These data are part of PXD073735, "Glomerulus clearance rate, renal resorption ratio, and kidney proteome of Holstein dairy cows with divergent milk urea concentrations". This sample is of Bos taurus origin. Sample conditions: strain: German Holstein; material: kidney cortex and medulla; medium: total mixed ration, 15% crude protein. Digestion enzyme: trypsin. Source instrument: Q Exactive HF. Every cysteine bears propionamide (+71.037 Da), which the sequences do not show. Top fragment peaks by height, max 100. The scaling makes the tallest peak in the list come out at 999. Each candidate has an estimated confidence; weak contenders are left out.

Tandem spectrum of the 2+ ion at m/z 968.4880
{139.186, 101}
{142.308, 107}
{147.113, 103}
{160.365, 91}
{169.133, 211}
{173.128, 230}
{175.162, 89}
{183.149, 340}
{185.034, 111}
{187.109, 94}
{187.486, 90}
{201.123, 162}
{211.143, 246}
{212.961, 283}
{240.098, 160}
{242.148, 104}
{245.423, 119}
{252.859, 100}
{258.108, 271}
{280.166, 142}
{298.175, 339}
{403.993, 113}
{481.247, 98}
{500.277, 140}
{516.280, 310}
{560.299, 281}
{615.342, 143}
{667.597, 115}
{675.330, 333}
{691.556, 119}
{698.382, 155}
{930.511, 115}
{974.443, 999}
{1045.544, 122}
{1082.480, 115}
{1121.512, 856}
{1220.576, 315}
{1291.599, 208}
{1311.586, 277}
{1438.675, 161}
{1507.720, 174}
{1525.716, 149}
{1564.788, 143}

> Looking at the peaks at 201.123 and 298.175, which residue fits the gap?
The two peaks differ by 97.052; this matches proline (P), residue mass 97.053.

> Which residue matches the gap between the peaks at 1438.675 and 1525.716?
Delta = 87.041; match: serine (S) (residue mass 87.032).

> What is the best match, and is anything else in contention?
TVPISFAVFPSDDGDLQK [confident]

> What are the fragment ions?
mz,ion
147.113,y1+
560.299,y5+
675.330,y6+
974.443,y9+
1121.512,y10+
1220.576,y11+
1291.599,y12+
1438.675,y13+
1525.716,y14+
201.123,b2+
298.175,b3+
1507.720,y14-H2O+
280.166,b3-H2O+
698.382,b7-H2O+
173.128,a2+
183.149,PI-CO internal
211.143,PI internal
242.148,LQ internal
516.280,PISFA internal

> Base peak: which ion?
m/z 974.443 is identified as y9+, representing the last 9 residues (PSDDGDLQK), charge 1+.

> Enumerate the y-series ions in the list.
y1, y5, y6, y9, y10, y11, y12, y13 and y14.